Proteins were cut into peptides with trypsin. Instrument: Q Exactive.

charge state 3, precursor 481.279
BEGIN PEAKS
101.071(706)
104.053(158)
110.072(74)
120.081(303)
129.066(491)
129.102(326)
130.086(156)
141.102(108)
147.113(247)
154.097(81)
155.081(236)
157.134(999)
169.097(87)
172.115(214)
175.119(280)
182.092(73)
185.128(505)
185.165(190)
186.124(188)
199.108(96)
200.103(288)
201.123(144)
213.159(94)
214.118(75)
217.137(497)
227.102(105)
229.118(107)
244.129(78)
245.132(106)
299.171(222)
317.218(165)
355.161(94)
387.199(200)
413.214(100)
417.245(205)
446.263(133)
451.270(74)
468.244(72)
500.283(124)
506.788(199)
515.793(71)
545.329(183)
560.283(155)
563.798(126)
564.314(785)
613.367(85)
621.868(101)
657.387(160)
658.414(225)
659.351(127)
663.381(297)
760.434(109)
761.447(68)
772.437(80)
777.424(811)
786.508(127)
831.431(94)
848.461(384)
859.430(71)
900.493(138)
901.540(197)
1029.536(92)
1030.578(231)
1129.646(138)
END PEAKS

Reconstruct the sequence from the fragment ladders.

The 3+ precursor ion, m/z 481.279, has neutral mass 1440.815 Da.

The y ladder begins at 19.018 (water plus a proton) and is read from the C-terminus:
y1 147.113: +128.095 = K
y3 317.218: +170.105 = a mass that would fit A + V, or G + L/I
y4 446.263: +129.045 = E
y5 545.329: +99.066 = V
y6 658.414: +113.085 = L/I
y7 786.508: +128.094 = K
y8 901.540: +115.032 = D
y9 1030.578: +129.038 = E
y10 1129.646: +99.068 = V
MH+ exceeds the last y ion by 312.18, corresponding to an open gap

b ions: N-terminus first, starting mass one proton (1.007):
b? 129.066: +128.059 = a mass that would fit Q, or A + G
b? 200.103: +71.037 = A

b 200.103 plus y 1129.646 differs from the neutral mass plus two protons by 113.08 = L/I

From these steps alone: <gap 128.059>ALVEDKLVE<gap 170.105>K. L = Leu or Ile.

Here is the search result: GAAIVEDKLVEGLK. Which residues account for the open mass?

GA accounts for the 128.059 gap (calc. 128.059).
GL accounts for the 170.105 gap (calc. 170.106).
The whole peptide comes to 1440.819 Da, against 1440.815 measured.

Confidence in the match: 99%
Peak assignments: 101.071 -> a2; 129.066 -> b2; 129.102 -> y1-H2O; 130.086 -> y1-NH3; 147.113 -> y1; 182.092 -> b3-H2O; 200.103 -> b3; 317.218 -> y3; 446.263 -> y4; 451.270 -> y8²⁺; 506.788 -> y9-H2O²⁺; 515.793 -> y9²⁺; 545.329 -> y5; 621.868 -> y11²⁺; 657.387 -> y12²⁺; 658.414 -> y6; 786.508 -> y7; 901.540 -> y8; 1030.578 -> y9; 1129.646 -> y10